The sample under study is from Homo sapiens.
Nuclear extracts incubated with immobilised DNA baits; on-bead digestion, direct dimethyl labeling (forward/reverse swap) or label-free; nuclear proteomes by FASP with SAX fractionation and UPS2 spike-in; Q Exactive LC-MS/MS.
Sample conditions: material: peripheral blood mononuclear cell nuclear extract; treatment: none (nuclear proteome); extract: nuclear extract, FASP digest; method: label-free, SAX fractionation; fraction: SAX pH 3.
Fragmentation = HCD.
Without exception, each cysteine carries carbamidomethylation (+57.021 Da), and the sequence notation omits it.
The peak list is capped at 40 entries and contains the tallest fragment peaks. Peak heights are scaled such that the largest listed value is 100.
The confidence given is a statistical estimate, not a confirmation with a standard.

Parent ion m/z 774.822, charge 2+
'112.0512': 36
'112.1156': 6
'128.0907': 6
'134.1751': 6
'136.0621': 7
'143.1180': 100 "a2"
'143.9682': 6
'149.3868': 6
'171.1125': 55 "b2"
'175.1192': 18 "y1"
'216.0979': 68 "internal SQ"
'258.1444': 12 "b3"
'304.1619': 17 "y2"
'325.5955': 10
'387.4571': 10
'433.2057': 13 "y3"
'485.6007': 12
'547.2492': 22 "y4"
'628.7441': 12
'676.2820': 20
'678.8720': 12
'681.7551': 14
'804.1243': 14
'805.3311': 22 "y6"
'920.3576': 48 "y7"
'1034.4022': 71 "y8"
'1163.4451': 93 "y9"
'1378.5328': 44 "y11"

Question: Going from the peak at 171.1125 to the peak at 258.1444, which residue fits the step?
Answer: Gap of 87.0319 observed, consistent with residue mass 87.0320 for serine (S).

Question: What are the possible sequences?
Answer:
1) AVSQENDEENEER, 0.99

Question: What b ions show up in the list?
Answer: b2 and b3.